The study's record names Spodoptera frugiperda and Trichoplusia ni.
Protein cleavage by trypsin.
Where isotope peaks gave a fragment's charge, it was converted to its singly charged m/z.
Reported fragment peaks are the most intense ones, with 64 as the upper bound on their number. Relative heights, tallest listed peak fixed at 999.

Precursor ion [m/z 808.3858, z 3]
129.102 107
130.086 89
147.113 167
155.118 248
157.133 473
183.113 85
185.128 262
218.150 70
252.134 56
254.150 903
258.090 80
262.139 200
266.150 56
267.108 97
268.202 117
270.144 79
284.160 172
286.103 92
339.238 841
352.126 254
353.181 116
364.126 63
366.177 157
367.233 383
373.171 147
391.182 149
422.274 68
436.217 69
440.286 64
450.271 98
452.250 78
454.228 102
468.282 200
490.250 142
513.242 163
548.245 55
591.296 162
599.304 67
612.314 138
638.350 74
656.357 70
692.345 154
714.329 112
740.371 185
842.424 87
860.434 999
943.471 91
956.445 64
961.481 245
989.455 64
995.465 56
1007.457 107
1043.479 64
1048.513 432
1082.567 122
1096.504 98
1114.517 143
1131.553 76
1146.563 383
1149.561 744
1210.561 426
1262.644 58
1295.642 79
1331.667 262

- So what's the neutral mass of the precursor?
  The calculation (m/z − 1.00728) × 3 returns 2422.136 Da.

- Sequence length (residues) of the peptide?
  22 residues in total.

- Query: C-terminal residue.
  K, lysine.

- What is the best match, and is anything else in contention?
    EHVFVGATDSAVPC[+57.0215]TM[+15.9949]M[+15.9949]INLAK (prob. 99%)

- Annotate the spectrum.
  129.102  y1-H2O
130.086  y1-NH3
147.113  y1
218.150  y2
267.108  b2
366.177  b3
513.242  b4
612.314  b5
740.371  b7
956.445  b9
1043.479  b10
1096.504  b11-H2O
1114.517  b11
1146.563  y10-CH4SO
1210.561  y10

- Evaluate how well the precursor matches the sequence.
  We calculate m/z 808.3850, so the error is +1.0 ppm.